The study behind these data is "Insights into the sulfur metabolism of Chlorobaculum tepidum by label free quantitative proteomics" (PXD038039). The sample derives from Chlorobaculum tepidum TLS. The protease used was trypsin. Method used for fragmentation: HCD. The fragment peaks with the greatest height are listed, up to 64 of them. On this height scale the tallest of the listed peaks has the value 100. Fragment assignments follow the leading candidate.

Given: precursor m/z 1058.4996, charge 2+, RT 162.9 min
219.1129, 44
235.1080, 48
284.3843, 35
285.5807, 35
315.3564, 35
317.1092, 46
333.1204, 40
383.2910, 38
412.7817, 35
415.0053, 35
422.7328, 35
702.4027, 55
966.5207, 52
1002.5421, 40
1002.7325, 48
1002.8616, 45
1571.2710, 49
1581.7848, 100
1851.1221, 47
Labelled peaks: 702.4027 -> y(6), 966.5207 -> y(8) +TY, 1581.7848 -> y(14), 235.1080 -> b(2) +FS, 317.1092 -> int. SND
Ranking:
#1 FSNDAPSQTMATYVEDVLK (tentative)
Precursor neutral mass: 2114.985 Da